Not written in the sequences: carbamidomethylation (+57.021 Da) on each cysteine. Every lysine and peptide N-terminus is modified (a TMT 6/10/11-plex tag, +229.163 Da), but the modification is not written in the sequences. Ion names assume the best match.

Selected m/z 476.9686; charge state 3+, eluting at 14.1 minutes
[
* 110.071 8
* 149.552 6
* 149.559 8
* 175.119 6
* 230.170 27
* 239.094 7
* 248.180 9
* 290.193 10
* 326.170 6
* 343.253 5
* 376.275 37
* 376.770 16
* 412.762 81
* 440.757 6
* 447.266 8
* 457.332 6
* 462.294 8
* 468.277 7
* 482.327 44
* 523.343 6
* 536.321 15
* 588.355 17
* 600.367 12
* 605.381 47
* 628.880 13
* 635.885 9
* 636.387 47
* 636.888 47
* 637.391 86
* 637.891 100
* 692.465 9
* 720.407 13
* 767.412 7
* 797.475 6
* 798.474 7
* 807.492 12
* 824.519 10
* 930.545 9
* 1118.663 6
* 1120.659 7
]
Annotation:
376.275: y(1)+ +K
605.381: y(3)+ +QT
720.407: y(4)+ +D
930.545: y(6)+ +PL
343.253: b(1)+ +L
824.519: b(5)+
412.762: b(5)++
588.355: y(3)-NH3+
482.327: b(2)-NH3+
290.193: b(3)-NH3++
692.465: b(4)-NH3+
807.492: b(5)-NH3+
468.277: b(6)-NH3++
326.170: internal PLD
230.170: tag ion
Candidate: LRPLDQTK
Confidence: 99%
Alternatives: none
Precursor mass error: -1.8 ppm
Explained intensity: 42%
Cleavages seen: 5 of 7
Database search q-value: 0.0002
Order taken from the database: P3-L4, Q6-T7

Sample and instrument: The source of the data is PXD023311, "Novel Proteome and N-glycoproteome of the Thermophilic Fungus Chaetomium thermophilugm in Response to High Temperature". The biological material was derived from Thermochaetoides thermophila. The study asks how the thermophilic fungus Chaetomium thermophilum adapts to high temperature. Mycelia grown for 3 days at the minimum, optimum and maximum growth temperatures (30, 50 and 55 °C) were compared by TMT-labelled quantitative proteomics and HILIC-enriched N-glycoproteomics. Recorded for this sample: strain: CGMCC 3.17990; material: mycelium; medium: CCM medium; time: 3 days growth; temperature: 30, 50 and 55 °C mixed in one TMT set; fraction: 3. Digestion was done with trypsin. Recorded with HCD fragmentation (instrument: Q Exactive Plus).